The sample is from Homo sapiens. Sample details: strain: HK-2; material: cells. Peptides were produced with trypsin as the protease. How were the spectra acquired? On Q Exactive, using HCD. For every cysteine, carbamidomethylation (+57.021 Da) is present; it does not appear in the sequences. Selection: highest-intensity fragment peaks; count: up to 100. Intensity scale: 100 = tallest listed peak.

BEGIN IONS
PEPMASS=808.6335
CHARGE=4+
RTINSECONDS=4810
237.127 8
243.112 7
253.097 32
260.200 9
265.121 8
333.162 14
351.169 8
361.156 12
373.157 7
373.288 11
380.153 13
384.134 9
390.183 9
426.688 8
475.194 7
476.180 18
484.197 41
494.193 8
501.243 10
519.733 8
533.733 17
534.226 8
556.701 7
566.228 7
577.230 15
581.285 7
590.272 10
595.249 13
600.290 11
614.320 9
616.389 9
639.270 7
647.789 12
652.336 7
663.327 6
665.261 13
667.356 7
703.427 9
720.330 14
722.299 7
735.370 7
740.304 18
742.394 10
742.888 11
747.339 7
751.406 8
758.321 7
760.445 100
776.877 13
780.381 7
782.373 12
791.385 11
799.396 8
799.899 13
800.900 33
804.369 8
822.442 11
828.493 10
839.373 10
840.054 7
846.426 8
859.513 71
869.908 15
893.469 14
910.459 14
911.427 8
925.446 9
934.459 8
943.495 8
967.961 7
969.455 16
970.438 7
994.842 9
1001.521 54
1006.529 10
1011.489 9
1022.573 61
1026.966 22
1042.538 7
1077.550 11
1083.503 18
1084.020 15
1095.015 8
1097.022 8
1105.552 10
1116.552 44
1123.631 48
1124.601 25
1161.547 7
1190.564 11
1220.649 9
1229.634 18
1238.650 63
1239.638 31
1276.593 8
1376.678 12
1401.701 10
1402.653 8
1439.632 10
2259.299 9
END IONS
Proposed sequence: DHMVTMHDVLDAQWLYDNHKDESYLR
How sure: 99%
Could also be: none
Chemical formula: C141H207N39O45S2; Precursor mass error: +15.4 ppm; Share of listed intensity explained: 22%; Bond coverage: 14 of 25; Precursor neutral mass: 3230.505 Da; Order not shown by the fragments: D1-H2, V4-H7, A12-Q13, N18-H19, D21-R26
Ion assignments:
- y6, 782.373
- y7, 910.459
- y9, 1161.547
- y9(2+), 581.285
- y10, 1276.593
- y11, 1439.632
- y11(2+), 720.330
- y12(2+), 776.877
- y13(2+), 869.908
- y15(2+), 969.455
- y16(2+), 1026.966
- y17(2+), 1083.503
- y19(2+), 1190.564
- b2, 253.097
- b3, 384.134
- b8(2+), 484.197
- b9(2+), 533.733
- b10(2+), 590.272
- b11(2+), 647.789
- b13(2+), 747.339
- y14-17(2+), 925.446
- b5-18, 566.228
- b8-18(2+), 475.194
- precursor-17(4+), 804.369